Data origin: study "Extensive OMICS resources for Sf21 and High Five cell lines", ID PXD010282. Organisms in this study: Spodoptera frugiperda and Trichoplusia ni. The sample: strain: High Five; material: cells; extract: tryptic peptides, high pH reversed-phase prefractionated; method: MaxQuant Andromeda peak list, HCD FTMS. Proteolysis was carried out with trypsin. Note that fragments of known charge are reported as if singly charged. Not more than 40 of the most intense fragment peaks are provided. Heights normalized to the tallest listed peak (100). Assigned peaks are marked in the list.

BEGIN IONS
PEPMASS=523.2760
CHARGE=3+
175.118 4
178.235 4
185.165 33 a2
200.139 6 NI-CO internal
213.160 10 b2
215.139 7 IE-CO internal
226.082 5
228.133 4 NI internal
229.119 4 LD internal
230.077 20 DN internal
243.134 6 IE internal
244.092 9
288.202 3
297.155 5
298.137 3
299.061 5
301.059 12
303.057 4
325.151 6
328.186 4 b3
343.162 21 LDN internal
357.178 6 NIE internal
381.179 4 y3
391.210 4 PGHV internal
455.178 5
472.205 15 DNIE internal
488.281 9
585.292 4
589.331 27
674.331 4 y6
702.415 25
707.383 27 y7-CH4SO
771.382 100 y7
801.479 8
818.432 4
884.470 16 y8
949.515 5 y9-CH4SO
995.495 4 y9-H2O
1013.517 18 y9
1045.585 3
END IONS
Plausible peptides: {"VLDNIEIPGHVSM(ox)K": "firm, 99%"}
Modifications: oxidation on M13
Calculated monoisotopic mass: 1566.8076 Da
Error: -0.9 ppm
Backbone bonds with an ion: 7 of 13
Observed mass: 1566.806 Da
Order taken from the database: V1-L2, N4-I5, G9-V11, S12-K14